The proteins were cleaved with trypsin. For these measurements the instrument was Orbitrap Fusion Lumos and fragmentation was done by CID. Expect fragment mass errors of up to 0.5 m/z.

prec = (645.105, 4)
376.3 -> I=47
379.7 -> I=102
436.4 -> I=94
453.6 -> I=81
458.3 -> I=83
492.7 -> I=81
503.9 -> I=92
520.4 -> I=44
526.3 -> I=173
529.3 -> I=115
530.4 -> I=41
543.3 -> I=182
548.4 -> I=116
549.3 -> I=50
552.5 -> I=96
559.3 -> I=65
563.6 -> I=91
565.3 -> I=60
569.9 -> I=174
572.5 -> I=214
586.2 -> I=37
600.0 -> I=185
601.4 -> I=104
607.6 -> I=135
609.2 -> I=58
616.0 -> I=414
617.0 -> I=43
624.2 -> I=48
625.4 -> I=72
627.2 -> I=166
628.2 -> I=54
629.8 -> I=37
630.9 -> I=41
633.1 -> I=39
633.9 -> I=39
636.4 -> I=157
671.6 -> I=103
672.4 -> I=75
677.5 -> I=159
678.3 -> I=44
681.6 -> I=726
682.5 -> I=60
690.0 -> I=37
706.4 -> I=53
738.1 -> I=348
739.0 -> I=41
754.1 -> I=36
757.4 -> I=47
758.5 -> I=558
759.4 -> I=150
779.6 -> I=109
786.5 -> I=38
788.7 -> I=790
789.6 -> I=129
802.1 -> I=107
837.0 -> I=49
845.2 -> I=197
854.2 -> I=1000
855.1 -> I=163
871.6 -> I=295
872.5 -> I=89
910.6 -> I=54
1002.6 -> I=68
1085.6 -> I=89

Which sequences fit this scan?
[TMT6plex]-DLANDIMTLMSHTK[TMT6plex]PYIR
Conf.: almost certain

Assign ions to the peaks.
[(854.2, "y(12)²⁺"), (788.7, "y(11)²⁺"), (681.6, "y(9)²⁺"), (758.5, "b(5)"), (616.0, "y(8)²⁺"), (738.1, "y(10)²⁺"), (871.6, "b(6)"), (572.5, "y(7)²⁺"), (845.2, "y(12)-H2O²⁺"), (600.0, "b(9)-H2O²⁺"), (569.9, "y(12)³⁺"), (526.3, "y(11)³⁺"), (759.4, "b(5) M+1"), (607.6, "y(13)³⁺"), (548.4, "y(4)"), (529.3, "b(3)"), (779.6, "y(11)-H2O²⁺"), (802.1, "b(17)³⁺"), (503.9, "y(6)²⁺"), (1085.6, "b(8)-H2O"), (872.5, "b(6) M+1"), (458.3, "b(2)"), (453.6, "y(5)²⁺"), (625.4, "b(4)-H2O"), (1002.6, "b(7)"), (910.6, "y(13)²⁺"), (549.3, "y(4) M+1"), (837.0, "b(13)²⁺"), (786.5, "b(12)²⁺")]

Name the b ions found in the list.
b2, b3, b5, b6, b7, b12, b13 and b17.

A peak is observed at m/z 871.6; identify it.
The ion at m/z 871.6 is b(6), corresponding to the first 6 residues (DLANDI), charge 1+.